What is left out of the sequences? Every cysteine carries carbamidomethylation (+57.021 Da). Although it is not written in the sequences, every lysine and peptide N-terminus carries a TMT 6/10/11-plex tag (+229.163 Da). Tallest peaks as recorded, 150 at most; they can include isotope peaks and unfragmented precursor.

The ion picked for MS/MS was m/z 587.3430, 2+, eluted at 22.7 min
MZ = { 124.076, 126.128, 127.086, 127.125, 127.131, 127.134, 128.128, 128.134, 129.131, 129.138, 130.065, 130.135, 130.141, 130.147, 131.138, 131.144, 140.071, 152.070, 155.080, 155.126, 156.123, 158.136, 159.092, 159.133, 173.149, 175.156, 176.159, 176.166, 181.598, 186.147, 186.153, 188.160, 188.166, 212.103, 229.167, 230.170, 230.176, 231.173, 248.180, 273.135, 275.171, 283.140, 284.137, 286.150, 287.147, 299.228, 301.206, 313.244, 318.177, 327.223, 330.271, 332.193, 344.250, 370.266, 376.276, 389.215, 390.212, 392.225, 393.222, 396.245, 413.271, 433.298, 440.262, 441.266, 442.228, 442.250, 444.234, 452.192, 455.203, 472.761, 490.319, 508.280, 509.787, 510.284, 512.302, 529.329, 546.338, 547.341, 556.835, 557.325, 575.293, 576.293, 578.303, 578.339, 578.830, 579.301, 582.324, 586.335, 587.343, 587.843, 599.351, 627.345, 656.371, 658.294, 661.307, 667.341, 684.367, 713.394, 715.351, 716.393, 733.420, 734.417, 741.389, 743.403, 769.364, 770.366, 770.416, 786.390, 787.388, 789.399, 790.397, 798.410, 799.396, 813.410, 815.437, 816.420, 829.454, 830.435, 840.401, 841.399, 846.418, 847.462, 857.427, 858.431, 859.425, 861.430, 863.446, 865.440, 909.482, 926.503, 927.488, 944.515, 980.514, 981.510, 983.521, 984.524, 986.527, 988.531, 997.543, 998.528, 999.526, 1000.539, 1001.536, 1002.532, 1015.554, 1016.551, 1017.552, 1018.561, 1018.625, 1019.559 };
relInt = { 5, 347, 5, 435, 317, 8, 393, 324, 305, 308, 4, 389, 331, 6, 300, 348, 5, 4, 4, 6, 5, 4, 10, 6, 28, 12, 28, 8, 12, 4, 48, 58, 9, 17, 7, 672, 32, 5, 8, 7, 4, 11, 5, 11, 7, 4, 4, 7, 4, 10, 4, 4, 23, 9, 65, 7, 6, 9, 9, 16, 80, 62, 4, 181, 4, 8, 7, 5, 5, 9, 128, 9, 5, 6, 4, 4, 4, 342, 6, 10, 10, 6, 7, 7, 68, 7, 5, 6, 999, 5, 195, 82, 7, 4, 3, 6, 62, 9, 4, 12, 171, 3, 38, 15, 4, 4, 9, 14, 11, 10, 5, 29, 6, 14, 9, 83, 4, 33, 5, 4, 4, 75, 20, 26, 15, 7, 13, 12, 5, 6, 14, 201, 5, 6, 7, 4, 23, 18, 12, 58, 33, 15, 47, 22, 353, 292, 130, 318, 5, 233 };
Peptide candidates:
1. PNWGGGK 0.99
Monoisotopic mass: 1172.6708 Da; Mass error: +0.6 ppm; Bond coverage: 6 of 6; Taxon: Rattus norvegicus
Annotation: 126.128 (reporter), 127.125 (reporter), 127.131 (reporter), 127.134 (reporter), 128.128 (reporter), 128.134 (reporter), 129.131 (reporter), 129.138 (reporter), 130.135 (reporter), 130.141 (reporter), 130.147 (reporter), 131.138 (reporter), 131.144 (reporter), 159.092 (imm. W), 230.170 (whole tag), 231.173 (whole tag isotope), 299.228 (a1), 327.223 (b1), 376.276 (y1), 413.271 (a2), 433.298 (y2), 441.266 (b2), 490.319 (y3), 529.329 (y4-H2O), 547.341 (y4), 578.339 (precursor-H2O(2+)), 578.830 (precursor-NH3(2+)), 587.343 (precursor(2+)), 587.843 (precursor(2+) isotope), 599.351 (a3), 627.345 (b3), 656.371 (a4), 667.341 (b4-NH3), 684.367 (b4), 713.394 (a5), 716.393 (y5-NH3), 733.420 (y5), 734.417 (y5 isotope), 741.389 (b5), 770.416 (a6), 798.410 (b6), 830.435 (y6-NH3), 847.462 (y6)

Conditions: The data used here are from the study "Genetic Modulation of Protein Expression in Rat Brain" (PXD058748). The sample material stems from Rattus norvegicus. Conditions of this sample: material: whole brain. Digestion was done with trypsin. The spectra come from Orbitrap Fusion, and fragmentation was by HCD.